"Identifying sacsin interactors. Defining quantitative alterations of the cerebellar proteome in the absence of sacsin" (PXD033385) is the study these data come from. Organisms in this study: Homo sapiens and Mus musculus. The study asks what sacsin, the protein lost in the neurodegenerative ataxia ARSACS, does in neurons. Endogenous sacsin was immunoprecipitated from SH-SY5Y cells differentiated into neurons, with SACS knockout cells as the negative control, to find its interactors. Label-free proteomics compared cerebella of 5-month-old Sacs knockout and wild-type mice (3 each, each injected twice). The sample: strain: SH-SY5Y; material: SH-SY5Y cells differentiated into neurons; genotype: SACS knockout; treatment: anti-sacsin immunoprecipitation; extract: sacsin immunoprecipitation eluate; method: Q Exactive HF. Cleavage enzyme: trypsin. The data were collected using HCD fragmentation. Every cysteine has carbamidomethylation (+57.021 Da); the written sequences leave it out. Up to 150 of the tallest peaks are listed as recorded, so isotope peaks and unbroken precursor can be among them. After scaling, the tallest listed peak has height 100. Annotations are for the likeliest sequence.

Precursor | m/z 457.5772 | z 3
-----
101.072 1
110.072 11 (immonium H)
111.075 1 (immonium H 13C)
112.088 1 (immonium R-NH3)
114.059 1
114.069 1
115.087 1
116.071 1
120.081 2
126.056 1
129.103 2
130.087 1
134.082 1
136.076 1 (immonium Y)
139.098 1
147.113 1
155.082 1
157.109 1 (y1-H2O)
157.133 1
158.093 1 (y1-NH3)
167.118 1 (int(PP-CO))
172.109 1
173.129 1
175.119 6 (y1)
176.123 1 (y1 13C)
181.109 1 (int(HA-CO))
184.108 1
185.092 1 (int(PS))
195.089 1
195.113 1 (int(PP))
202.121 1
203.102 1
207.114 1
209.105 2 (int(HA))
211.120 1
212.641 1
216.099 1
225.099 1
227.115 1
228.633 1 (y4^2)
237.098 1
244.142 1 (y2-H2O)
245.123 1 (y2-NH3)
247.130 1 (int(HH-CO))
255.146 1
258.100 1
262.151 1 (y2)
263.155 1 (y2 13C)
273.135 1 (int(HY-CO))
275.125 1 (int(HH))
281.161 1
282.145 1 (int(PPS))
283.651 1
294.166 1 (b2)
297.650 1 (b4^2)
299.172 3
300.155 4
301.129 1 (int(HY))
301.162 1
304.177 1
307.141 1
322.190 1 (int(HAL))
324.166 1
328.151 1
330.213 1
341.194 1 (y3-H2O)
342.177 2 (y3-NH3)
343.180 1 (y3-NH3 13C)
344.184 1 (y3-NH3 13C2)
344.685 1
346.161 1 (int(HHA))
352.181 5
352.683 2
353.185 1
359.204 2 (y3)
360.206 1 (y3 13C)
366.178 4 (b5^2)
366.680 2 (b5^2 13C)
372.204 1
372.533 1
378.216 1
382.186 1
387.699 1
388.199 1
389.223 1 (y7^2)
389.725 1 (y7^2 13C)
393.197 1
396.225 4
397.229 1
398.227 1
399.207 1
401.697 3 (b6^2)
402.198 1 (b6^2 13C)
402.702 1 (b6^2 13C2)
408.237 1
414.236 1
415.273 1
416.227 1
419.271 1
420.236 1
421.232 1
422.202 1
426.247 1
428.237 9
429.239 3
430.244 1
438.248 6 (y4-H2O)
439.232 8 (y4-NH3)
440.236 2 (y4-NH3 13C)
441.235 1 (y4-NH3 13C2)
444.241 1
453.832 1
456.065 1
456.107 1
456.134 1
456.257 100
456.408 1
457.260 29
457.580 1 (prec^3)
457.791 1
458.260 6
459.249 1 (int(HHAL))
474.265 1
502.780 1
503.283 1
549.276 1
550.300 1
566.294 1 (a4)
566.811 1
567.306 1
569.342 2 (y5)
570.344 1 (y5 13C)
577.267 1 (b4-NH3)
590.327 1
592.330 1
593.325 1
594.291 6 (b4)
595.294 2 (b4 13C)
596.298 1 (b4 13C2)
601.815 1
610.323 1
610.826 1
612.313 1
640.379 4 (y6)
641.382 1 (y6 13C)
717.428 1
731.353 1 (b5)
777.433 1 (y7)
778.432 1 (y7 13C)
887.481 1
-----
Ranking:
  RHYHHALPPSR (prob. 99%)
PTMs: none
Calculated mass: 1369.7116 Da
Precursor mass error: -1.3 ppm
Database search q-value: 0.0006
Species: Homo sapiens
Precursor neutral mass: 1369.710 Da
Residues whose order the peaks leave open: R1-H2, Y3-H4